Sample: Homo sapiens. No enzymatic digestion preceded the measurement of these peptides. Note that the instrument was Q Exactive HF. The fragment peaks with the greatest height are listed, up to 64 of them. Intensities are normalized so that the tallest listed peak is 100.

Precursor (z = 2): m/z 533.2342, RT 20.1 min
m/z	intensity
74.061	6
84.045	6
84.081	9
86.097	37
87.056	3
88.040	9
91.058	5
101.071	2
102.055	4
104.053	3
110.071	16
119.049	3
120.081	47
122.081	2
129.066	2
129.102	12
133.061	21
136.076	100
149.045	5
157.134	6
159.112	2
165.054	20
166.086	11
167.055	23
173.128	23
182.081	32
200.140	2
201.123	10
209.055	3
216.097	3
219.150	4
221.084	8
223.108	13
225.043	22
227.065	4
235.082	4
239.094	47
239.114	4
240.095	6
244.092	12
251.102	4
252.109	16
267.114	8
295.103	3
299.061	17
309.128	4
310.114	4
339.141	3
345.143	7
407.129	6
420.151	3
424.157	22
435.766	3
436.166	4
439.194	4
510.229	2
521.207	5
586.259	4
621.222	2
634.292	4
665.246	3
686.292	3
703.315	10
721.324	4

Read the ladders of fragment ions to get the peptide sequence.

The neutral mass of the precursor (m/z 533.2342, 2+) is 1064.454 Da.

Starting from a proton (1.007), the b series reads from the N-terminus:
b2 252.109: +251.102 = maybe H + N; order not shown
b3 309.128: +57.019 = G
b4 424.157: +115.029 = D
b5 521.207: +97.050 = P
b6 634.292: +113.085 = L/I
b7 721.324: +87.032 = S
Gap between the last b ion and the whole peptide (MH+, less water): 326.13 = a mass that would fit Y + Y

Result: (251.102 Da)GDPLS(326.13 Da), incomplete where a mass is shown. I and L are not distinguished.

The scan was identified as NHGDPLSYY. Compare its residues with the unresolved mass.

The gap of 251.102 is NH, calculated 251.102.
The gap of 326.13 is YY, calculated 326.127.
Total: 1064.456 Da calculated, 1064.454 Da from the precursor.

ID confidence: 0.99
Marked peaks:
y1: 182.081
y2: 345.143
b2: 252.109
b3: 309.128
b4: 424.157
b5: 521.207
b6: 634.292
b7: 721.324
b2-NH3: 235.082
b4-NH3: 407.129
b7-H2O: 703.315
a1: 87.056
int HGD: 310.114
imm L/I: 86.097
imm D: 88.040
imm H: 110.071
imm Y: 136.076